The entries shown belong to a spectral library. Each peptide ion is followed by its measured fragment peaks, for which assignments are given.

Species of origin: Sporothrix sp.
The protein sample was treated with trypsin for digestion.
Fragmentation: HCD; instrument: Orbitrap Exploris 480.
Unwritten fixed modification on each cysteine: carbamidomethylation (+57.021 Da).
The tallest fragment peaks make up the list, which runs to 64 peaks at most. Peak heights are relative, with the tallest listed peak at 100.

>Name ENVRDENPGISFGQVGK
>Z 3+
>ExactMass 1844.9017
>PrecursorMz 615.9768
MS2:
120.081 / 40 "imm F"
127.087 / 11 "int PG-CO"
129.102 / 55 "y_1-H2O"
130.086 / 12 "y_1-NH3"
136.076 / 29
144.081 / 14
147.076 / 8
147.113 / 19 "y_1"
155.081 / 34 "int PG"
169.097 / 8
173.091 / 9
173.128 / 8 "int IS-CO"
175.121 / 23
183.149 / 8
186.088 / 12 "int GQ"
187.107 / 10 "y_2-NH3"
201.124 / 25 "int IS"
204.134 / 30 "y_2"
207.113 / 16 "int SF-CO"
215.139 / 12
217.118 / 9
227.111 / 8
229.118 / 9
229.154 / 21
230.113 / 8
235.109 / 8 "int SF"
244.092 / 8 "b_2"
244.128 / 20
244.164 / 10
255.109 / 31
268.165 / 10 "int PGI"
303.204 / 21 "y_3"
314.171 / 11
333.154 / 9 "int FGQ"
386.149 / 12
387.148 / 16
420.187 / 18 "b_7-H2O++"
488.286 / 36 "y_5"
495.279 / 16 "y_10++"
495.769 / 10
497.715 / 17 "b_9-NH3++"
501.224 / 8
502.214 / 21
506.230 / 16 "b_9++"
519.253 / 8
597.276 / 10 "b_11-H2O++"
614.290 / 9 "b_5"
635.350 / 38 "y_6"
636.341 / 9
648.336 / 8
722.383 / 92 "y_7"
725.321 / 9 "b_6-H2O"
743.329 / 21 "b_6"
829.382 / 10 "a_7"
835.473 / 21 "y_8"
836.461 / 8
839.360 / 25 "b_7-H2O"
857.375 / 100 "b_7"
892.491 / 22 "y_9"
989.529 / 10 "y_10"
993.438 / 8 "b_9-H2O"
994.427 / 14 "b_9-NH3"
1003.458 / 8
1011.450 / 62 "b_9"
Estimated confidence: very strong

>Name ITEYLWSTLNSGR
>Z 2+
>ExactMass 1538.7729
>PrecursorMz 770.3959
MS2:
120.081 / 21
129.102 / 15
136.076 / 21 "imm Y"
141.103 / 4
142.123 / 4
147.113 / 7
155.081 / 8
159.092 / 18 "imm W"
169.134 / 4
175.119 / 15 "y_1"
183.149 / 6
187.144 / 15 "a_2"
197.129 / 31 "b_2-H2O"
199.180 / 8
201.124 / 5
203.104 / 4 "int TE-CO"
211.145 / 5
213.086 / 5 "int TE-H2O"
215.139 / 20 "b_2"
217.136 / 6
226.119 / 5
227.175 / 7
229.156 / 5
230.114 / 6
231.097 / 14 "int TE"
232.141 / 5 "y_2"
244.131 / 4
245.129 / 4
247.106 / 5
249.159 / 6 "int YL-CO"
265.119 / 7 "int EY-CO"
277.154 / 6 "int YL"
293.113 / 10 "int EY"
314.110 / 5
319.175 / 4 "y_3"
326.171 / 31 "b_3-H2O"
344.183 / 14 "b_3"
394.161 / 23 "int TEY"
406.197 / 4 "int EYL"
433.217 / 9 "y_4"
463.233 / 4 "int YLW"
479.251 / 10 "a_4"
489.234 / 5 "b_4-H2O"
507.245 / 16 "b_4"
546.301 / 8 "y_5"
557.300 / 4
647.348 / 17 "y_6"
648.340 / 5
706.350 / 11
734.379 / 69 "y_7"
753.367 / 4
762.401 / 4
853.417 / 4
858.449 / 9
902.449 / 4 "y_8-H2O"
903.435 / 7 "y_8-NH3"
920.459 / 100 "y_8"
962.509 / 4
1033.542 / 37 "y_9"
1182.570 / 4
1196.609 / 21 "y_10"
1325.651 / 16 "y_11"
1327.675 / 5
1426.699 / 6 "y_12"
Estimated confidence: very strong

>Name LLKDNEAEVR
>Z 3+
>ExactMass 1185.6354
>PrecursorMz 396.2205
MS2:
120.081 / 52
127.087 / 5
129.102 / 100
130.051 / 9
130.087 / 10
136.076 / 30
143.082 / 9
147.077 / 5
147.113 / 19
155.081 / 6
156.078 / 9
157.134 / 9
158.093 / 10 "y_1-NH3"
169.097 / 5
171.077 / 5
175.119 / 46 "y_1"
183.115 / 6
183.150 / 11
199.108 / 5
199.180 / 18 "a_2"
201.123 / 13
211.145 / 6
217.119 / 6
218.150 / 5
226.120 / 8
226.499 / 5
242.187 / 7
244.130 / 11
244.166 / 10
251.150 / 6
257.161 / 5 "y_2-NH3"
258.107 / 7
258.145 / 5
266.123 / 5
274.188 / 38 "y_2"
275.126 / 6
334.187 / 14
339.204 / 6
343.200 / 5
345.179 / 5
362.697 / 5
385.220 / 5 "y_3-H2O"
403.230 / 24 "y_3"
411.223 / 22
439.234 / 6
442.277 / 7
467.224 / 5
472.233 / 8 "y_8-NH3++"
474.269 / 25 "y_4"
477.266 / 8
480.741 / 22 "y_8++"
487.218 / 5 "int KDNE"
528.772 / 7 "y_9-NH3++"
530.305 / 15
532.309 / 8
537.284 / 8 "y_9++"
580.340 / 12
647.338 / 11
717.355 / 11 "y_6"
724.382 / 7
814.373 / 6 "y_7-H2O"
815.355 / 5 "y_7-NH3"
821.443 / 9
832.380 / 36 "y_7"
Estimated confidence: very strong

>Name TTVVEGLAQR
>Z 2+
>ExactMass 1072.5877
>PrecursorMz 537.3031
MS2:
120.081 / 42
127.087 / 6
129.066 / 6
129.102 / 45
130.051 / 8
130.086 / 22
136.076 / 39
141.066 / 6
141.102 / 9
143.118 / 9
147.113 / 26
148.061 / 8
149.045 / 41
150.045 / 8
155.082 / 7
157.096 / 10
167.056 / 21
169.097 / 9
171.076 / 12
171.113 / 9
171.149 / 8
173.129 / 11
175.121 / 23 "y_1"
183.149 / 8
185.092 / 24 "b_2-H2O"
187.072 / 6
187.108 / 7
201.124 / 11
202.082 / 11
203.103 / 18 "b_2"
207.112 / 19
215.139 / 12
221.083 / 9
222.086 / 13
223.063 / 10
226.119 / 7
230.112 / 12
239.096 / 7
240.135 / 7
244.130 / 8
244.167 / 7
251.151 / 7
255.145 / 9
276.134 / 11
281.052 / 34
282.052 / 21
283.050 / 9
284.162 / 15 "b_3-H2O"
299.062 / 100
301.060 / 25
332.146 / 8
344.977 / 13
359.029 / 11
415.036 / 23
416.038 / 31
417.035 / 17
419.207 / 7
544.323 / 22 "y_5"
602.275 / 14
673.364 / 29 "y_6"
701.346 / 15
772.426 / 40 "y_7"
871.499 / 20 "y_8"
962.520 / 7
Estimated confidence: very strong